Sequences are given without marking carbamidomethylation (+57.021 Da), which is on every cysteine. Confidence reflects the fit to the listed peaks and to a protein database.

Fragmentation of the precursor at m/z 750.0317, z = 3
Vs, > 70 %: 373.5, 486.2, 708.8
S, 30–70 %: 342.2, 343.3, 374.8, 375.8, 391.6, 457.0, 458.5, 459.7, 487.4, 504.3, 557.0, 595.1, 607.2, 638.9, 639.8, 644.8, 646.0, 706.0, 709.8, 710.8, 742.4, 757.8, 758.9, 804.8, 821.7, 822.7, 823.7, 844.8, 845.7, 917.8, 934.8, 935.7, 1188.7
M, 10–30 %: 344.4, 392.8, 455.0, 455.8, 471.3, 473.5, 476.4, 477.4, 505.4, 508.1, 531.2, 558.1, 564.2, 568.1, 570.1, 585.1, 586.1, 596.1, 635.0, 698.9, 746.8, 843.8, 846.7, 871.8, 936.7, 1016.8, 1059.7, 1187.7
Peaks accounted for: y10-H2O^2 = 531.2, b11^2 = 585.1
Match: EMLIADGIDPNELLNSM[Oxidation]SAAK (prob. 0.75); EM[Oxidation]LIADGIDPNELLNSMSAAK (prob. 0.10)
Same sequence; the site is what is uncertain.
Measured neutral mass: 2247.073 Da

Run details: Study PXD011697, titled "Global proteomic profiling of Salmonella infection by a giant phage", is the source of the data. Proteolysis was carried out with trypsin. Recorded on Orbitrap Fusion Lumos. Low-resolution MS/MS; allow 0.5 m/z on fragment masses.